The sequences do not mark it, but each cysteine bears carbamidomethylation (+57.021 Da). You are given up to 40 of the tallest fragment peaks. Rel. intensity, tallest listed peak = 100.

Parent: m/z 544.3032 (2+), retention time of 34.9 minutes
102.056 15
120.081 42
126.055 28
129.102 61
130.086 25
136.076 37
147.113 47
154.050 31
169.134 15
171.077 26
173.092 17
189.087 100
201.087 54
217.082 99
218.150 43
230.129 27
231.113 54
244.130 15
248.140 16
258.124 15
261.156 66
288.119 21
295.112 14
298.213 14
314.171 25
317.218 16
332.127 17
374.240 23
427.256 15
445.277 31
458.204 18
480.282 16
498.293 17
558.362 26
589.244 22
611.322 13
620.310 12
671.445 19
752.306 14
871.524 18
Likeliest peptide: SEAEILAINK
Confidence: 99%
PTMs: none
Formula: C47H82N12O17
Matched intensity: 58%
Bonds covered: 8 of 9
Order taken from the database: S1-E2
Fragment matches:
mz,ion
147.113,y1
261.156,y2
374.240,y3
445.277,y4
558.362,y5
671.445,y6
871.524,y8
217.082,b2
288.119,b3
129.102,y1-H2O
130.086,y1-NH3
244.130,y2-NH3
189.087,a2
173.092,internal EA-CO
201.087,internal EA
298.213,internal ILA
314.171,internal AEI
427.256,internal AEIL
102.056,imm. E

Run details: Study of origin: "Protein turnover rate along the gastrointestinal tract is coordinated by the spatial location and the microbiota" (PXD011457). Sample from Mus musculus. Sample conditions: treatment: germ-free. Digested with trypsin. Acquired with HCD fragmentation.